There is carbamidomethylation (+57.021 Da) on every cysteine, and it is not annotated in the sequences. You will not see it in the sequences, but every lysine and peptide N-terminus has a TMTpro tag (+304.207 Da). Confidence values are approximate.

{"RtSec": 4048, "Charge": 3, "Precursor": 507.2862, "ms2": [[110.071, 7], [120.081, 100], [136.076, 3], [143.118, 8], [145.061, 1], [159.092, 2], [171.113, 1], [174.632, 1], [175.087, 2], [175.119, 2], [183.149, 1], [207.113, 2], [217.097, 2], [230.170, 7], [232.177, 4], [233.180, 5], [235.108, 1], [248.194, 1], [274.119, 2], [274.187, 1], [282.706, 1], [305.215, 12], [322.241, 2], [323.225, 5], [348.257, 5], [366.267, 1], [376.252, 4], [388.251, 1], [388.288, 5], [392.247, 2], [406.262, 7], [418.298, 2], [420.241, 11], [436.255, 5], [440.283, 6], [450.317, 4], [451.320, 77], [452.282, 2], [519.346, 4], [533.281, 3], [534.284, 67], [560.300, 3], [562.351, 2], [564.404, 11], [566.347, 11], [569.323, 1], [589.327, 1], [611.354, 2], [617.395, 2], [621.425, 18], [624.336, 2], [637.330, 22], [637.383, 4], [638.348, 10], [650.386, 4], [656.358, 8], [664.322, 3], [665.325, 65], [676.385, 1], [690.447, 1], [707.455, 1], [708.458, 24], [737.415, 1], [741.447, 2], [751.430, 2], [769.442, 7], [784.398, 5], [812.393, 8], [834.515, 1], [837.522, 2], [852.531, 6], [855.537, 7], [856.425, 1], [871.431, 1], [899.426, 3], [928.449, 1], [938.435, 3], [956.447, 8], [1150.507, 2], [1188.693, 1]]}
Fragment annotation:
120.081,imm(F)
143.118,int GL-CO
145.061,int SG
171.113,int GL
207.113,int FS-CO
217.097,int FS-H2O
235.108,int FS
282.706,y2^2+
305.215,intact tag
392.247,a1
420.241,b1
451.320,y1
534.284,b2
564.404,y2
621.425,y3
637.330,a3
665.325,b3
690.447,y4-H2O
708.458,y4
784.398,a4
812.393,b4
837.522,y5-H2O
871.431,a5
899.426,b5
928.449,a6
938.435,b6-H2O
956.447,b6
Plausible peptides: {"DNMFSGLK": "confident, 99%"}
Error: +0.4 ppm; Explained intensity: 72%; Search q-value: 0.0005; Source protein: Glucose-6-phosphate isomerase (Gpi, Q6P6V0); Location: 82-89; Protein's organism: Rattus norvegicus; Precursor neutral mass: 1518.837 Da; Order taken from the database: none

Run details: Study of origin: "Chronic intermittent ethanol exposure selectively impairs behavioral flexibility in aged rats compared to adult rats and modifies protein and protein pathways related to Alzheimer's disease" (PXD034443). Biological source: Rattus norvegicus. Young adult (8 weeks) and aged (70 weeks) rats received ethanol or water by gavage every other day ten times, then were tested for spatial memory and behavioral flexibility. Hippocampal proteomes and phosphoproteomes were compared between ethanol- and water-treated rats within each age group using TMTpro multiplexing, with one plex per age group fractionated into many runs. Conditions of this sample: material: hippocampus; time: aged (70 weeks old at start); tmt mix: ethanol gavage and water gavage rats; fraction: 13. The proteins had been digested by trypsin. Instrument for these spectra: Q Exactive HF.